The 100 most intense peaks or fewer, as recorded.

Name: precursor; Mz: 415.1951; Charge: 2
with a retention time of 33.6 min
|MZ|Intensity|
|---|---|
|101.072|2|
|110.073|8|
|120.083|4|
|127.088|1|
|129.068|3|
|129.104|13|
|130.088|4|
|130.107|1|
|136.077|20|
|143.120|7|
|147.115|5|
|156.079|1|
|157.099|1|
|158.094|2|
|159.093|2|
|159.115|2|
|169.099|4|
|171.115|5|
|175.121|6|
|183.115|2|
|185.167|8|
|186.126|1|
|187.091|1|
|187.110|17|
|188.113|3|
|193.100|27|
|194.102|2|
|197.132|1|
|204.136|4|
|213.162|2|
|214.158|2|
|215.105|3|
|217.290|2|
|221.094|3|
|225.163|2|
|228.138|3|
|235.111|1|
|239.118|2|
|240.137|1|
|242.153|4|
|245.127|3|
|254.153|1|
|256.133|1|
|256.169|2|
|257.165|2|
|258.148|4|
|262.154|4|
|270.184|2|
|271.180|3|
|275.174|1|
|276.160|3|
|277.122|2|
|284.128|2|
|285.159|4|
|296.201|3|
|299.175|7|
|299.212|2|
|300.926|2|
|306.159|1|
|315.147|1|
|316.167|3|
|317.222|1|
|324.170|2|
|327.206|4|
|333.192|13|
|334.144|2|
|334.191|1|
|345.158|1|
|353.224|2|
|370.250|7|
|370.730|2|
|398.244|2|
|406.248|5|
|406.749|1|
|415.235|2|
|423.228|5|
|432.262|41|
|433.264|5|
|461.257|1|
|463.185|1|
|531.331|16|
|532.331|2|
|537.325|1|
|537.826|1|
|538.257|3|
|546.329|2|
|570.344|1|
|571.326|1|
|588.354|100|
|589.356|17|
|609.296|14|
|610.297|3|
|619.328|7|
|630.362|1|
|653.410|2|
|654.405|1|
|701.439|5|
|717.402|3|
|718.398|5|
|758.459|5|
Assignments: 120.083 is immonium F; 129.104 is y1-H2O; 130.088 is y1-NH3; 130.107 is y1-H2O+i; 136.077 is immonium Y; 147.115 is y1; 193.100 is a2; 194.102 is a2+i; 221.094 is b2; 258.148 is y2-H2O; 276.160 is y2; 423.228 is y3; 538.257 is y4; 609.296 is y5; 610.297 is y5+i
Putative peptide: GYADFEK, probability 98%
Modified residues: none | Molecular formula: C38H52N8O13 | Calculated mass: 828.3654 Da | Error: +12.4 ppm | Intensity explained: 21% | Precursor neutral mass: 828.376 Da | Order not fixed by the main ion series: G1-Y2
Probably mixed in: AGIGVVASR [z=2] - 129.068 is b2; 175.121 is y1; 242.153 is b3; 262.154 is y2; 299.175 is b4; 333.192 is y3; 398.244 is b5; 432.262 is y4; 531.331 is y5; 588.354 is y6; 701.439 is y7; 758.459 is y8

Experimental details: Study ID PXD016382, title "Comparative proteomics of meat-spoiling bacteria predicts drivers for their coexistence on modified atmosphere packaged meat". Conditions of this sample: material: bacterial cells; medium: meat simulation medium; time: exponential growth phase. The sample was digested using trypsin. These are HCD spectra acquired on Q Exactive HF-X.